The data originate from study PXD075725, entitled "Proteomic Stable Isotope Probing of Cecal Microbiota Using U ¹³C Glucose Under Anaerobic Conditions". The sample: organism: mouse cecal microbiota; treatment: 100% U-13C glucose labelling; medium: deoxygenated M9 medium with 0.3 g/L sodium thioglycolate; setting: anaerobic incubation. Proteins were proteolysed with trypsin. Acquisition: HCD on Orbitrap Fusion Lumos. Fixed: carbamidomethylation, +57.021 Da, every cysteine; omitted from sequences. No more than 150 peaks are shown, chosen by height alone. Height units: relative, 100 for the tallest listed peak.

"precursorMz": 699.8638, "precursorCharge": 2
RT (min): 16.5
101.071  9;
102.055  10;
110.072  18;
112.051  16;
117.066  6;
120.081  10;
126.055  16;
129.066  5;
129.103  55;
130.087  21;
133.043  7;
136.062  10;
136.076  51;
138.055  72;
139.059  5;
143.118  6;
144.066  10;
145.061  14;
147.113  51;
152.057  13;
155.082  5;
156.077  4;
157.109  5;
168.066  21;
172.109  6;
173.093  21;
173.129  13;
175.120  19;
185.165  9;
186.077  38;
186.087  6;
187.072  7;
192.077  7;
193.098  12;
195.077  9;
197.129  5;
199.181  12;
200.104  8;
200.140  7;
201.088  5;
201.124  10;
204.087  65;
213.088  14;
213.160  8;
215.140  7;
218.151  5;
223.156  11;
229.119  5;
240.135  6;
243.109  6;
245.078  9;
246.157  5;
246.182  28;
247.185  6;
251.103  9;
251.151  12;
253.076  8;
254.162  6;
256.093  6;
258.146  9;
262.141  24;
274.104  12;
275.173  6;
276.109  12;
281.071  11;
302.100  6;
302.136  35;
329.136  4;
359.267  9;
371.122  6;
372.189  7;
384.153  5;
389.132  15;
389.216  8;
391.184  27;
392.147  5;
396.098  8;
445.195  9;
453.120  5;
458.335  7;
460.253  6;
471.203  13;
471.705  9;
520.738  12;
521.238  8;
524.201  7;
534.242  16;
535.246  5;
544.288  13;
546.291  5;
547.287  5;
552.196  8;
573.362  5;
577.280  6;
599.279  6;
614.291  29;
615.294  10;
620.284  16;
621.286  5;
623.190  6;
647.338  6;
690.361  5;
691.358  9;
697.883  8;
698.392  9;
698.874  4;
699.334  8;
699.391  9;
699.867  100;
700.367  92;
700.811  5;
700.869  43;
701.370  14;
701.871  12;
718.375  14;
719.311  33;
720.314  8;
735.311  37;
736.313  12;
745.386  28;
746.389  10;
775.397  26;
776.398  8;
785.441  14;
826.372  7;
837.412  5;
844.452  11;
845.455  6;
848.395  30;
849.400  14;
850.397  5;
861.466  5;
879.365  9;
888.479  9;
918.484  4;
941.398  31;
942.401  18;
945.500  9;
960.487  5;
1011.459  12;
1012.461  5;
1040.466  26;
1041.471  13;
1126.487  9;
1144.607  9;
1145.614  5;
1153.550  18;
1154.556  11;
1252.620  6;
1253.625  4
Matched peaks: y1 +K = 147.113, y2 +V = 246.182, y3 +L = 359.267, y4 +V = 458.335, y5 +D = 573.362, y7 +PD = 785.441, b2 +RP = 254.162, b6 = 614.291, b8 +PD = 826.372, b9 +D = 941.398, b9++ = 471.203, b10 +V = 1040.466, b10++ = 520.738, b11 +L = 1153.550, b11++ = 577.280, b12 +V = 1252.620, y1-H2O = 129.103, y1-NH3 = 130.087, precursor-NH3++ = 691.358, precursor++ = 699.867, y2 isotope = 247.185, b9++ isotope = 471.705, b10++ isotope = 521.238, b6 isotope = 615.294, precursor++ isotope = 700.367, precursor++ 2nd isotope = 700.869, precursor++ 3rd isotope = 701.370, b9 isotope = 942.401, b10 isotope = 1041.471, b11 isotope = 1154.556, b12 isotope = 1253.625
Proposed sequence: RPGSTDPDDVLVK
Estimated probability: 0.99
Elemental formula: C59H99N17O22
Theoretical neutral mass: 1397.7151 Da
Error: -1.4 ppm
Explained intensity: 33%
Precursor neutral mass: 1397.713 Da
Order not fixed by the main ion series: R1-P2, G3-D6, P7-D8